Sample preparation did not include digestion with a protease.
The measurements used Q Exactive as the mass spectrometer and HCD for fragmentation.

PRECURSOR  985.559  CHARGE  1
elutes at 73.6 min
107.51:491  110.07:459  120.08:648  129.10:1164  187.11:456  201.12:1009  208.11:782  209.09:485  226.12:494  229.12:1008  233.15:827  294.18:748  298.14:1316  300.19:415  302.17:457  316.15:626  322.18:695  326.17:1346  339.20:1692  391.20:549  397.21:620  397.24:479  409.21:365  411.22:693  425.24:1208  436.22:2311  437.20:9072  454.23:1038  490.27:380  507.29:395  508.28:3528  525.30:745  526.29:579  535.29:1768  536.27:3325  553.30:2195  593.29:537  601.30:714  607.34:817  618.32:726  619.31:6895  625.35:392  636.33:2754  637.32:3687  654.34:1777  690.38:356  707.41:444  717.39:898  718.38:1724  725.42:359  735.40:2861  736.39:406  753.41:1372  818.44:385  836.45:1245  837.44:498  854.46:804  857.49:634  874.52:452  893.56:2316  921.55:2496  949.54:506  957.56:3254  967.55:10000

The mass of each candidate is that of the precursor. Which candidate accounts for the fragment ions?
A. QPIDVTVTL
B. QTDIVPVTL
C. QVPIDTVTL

The answer is A.

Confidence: near certain
Ions assigned: 967.55 is p-H2O, 437.20 is b4-NH3, 637.32 is b6-NH3, 536.27 is b5-NH3, 735.40 is b7-H2O, 636.33 is b6-H2O, 436.22 is b4-H2O, 553.30 is b5, 654.34 is b6, 535.29 is b5-H2O, 339.20 is b3, 753.41 is b7, 326.17 is int(PID), 298.14 is int(DVT-H2O), 836.45 is b8-H2O, 425.24 is int(PIDV), 454.23 is b4, 201.12 is int(VT), 229.12 is int(ID), 233.15 is y2, 854.46 is b8, 525.30 is a5, 857.49 is y8, 316.15 is int(DVT), 526.29 is int(PIDVT), 837.44 is b8-NH3, 226.12 is b2, 302.17 is int(TVT), 300.19 is int(VTV), 736.39 is b7-NH3, 625.35 is int(PIDVTV), 725.42 is a7